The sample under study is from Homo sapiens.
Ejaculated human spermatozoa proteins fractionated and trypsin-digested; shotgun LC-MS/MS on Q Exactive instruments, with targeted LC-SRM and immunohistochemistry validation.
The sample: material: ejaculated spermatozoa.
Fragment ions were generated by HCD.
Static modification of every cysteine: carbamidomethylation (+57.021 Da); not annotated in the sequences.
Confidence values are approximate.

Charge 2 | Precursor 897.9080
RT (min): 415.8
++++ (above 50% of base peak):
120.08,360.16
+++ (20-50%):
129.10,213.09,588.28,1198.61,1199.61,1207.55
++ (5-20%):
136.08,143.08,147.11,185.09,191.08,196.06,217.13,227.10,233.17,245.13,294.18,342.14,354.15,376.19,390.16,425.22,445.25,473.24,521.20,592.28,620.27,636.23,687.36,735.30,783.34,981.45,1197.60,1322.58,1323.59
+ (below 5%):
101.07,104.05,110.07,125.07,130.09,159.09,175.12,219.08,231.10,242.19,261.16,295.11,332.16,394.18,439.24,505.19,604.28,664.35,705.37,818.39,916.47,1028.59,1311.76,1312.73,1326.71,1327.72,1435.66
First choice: DPFIDPEYMVYMFK
Chance of being right: 0.99
Also possible: none close
PTMs: none; Elemental formula: C86H119N15O23S2; Error: -1.7 ppm; Bond coverage: 11 of 13; Organism: Homo sapiens; Precursor neutral mass: 1793.801 Da; Order taken from the database: D1-P2, P6-E7
Fragment assignments: 104.05 [imm M], 120.08 [imm F], 129.10 [y1-H2O], 130.09 [y1-NH3], 136.08 [imm Y], 147.11 [y1], 185.09 [a2], 213.09 [b2], 217.13 [int. PF-CO], 227.10 [int. PE], 233.17 [int. FI-CO], 245.13 [int. PF], 261.16 [int. FI], 294.18 [y2], 295.11 [int. YM], 332.16 [a3], 342.14 [b3-H2O], 360.16 [b3], 376.19 [int. FID], 390.16 [int. PEY], 394.18 [int. YMV], 425.22 [y3], 445.25 [a4], 473.24 [b4], 505.19 [int. DPEY], 588.28 [y4], 604.28 [y9(2+)], 620.27 [int. PEYMV], 687.36 [y5], 783.34 [int. PEYMVY], 818.39 [y6], 981.45 [y7], 1322.58 [y10], 1323.59 [y10+i], 1435.66 [y11]